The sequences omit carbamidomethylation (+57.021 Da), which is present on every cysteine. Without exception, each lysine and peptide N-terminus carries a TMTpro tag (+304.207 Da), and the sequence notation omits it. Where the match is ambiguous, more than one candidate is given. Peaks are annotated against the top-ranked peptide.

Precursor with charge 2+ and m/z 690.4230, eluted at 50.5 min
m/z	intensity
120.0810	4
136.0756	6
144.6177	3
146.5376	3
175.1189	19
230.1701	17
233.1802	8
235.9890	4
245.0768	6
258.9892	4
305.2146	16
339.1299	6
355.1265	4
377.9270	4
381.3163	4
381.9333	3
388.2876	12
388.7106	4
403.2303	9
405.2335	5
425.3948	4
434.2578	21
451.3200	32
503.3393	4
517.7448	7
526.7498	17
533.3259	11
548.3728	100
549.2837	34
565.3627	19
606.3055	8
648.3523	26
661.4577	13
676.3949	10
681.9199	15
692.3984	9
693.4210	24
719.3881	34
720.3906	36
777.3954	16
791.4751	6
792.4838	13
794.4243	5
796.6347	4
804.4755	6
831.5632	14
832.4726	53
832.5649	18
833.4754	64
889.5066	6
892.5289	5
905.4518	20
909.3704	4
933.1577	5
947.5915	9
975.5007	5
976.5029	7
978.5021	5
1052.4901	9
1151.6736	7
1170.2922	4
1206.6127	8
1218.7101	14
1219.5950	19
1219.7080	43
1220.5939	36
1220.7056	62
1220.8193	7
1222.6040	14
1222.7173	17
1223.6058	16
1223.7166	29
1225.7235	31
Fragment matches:
mz,ion
451.3200,y1 +K
548.3728,y2 +P
661.4577,y3 +L
831.5632,y5 +GL
434.2578,b1 +E
549.2837,b2 +D
606.3055,b3 +G
719.3881,b4 +L
832.4726,b5 +L
804.4755,a5
305.2146,cleaved tag
ID: EDGLLPK
Conf.: 0.98
Elemental formula: C50[13C]14H108N10[15N]4O18
Precursor error: -0.2 ppm
Matched intensity: 29%
Backbone bonds with an ion: 6 of 6
Protein: Cell cycle and apoptosis regulator protein 2 (Ccar2, Q8VDP4)
Residues: 616-622
Organism: Mus musculus
Neutral mass: 1378.831 Da
Stretches of unproven order: none

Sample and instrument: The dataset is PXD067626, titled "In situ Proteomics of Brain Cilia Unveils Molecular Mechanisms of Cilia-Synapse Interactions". Sample species: Mus musculus. Experimental condition: extract: streptavidin-enriched biotinylated proteins; fraction: fraction 4. The digesting enzyme was trypsin. Which fragmentation method? HCD.